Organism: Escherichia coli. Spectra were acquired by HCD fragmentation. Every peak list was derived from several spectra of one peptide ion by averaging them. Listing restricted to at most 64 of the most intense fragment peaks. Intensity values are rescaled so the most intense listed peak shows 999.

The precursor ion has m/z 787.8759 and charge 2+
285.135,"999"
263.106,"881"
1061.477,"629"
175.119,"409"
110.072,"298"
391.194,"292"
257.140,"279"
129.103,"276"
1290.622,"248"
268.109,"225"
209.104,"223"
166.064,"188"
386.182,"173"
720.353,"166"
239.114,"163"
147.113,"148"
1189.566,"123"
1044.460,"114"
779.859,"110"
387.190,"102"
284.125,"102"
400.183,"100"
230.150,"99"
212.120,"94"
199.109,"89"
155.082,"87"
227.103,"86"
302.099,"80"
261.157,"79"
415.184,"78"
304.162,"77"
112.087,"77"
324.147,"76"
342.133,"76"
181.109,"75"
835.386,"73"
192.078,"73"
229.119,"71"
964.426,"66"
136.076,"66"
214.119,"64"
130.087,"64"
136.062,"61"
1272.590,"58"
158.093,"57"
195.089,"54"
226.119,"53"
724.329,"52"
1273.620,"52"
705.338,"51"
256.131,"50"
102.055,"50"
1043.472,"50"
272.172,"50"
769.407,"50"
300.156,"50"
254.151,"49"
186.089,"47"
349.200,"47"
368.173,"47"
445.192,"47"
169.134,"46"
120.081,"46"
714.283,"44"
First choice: FHTKPEDLTDSER (prob. 99%)
Mods: none
Calculated mass: 1573.7372 Da
Explained intensity: 54%
Bond coverage: 9 of 12
Species: Escherichia coli
Assigned peaks: 102.055: imm(E), 110.072: imm(H), 112.087: imm(R-NH3), 120.081: imm(F), 158.093: y_1-NH3, 175.119: y_1, 199.109: int(PE-CO), 227.103: int(PE), 229.119: int(DL), 230.150: int(TK), 239.114: int(HT), 257.140: a_2, 285.135: b_2, 304.162: y_2, 342.133: int(PED), 368.173: b_3-H2O, 386.182: b_3, 391.194: y_3, 445.192: int(DLTD), 705.338: y_12-H2O 2+, 720.353: y_6, 835.386: y_7, 964.426: y_8, 1043.472: y_9-H2O, 1061.477: y_9, 1189.566: y_10, 1290.622: y_11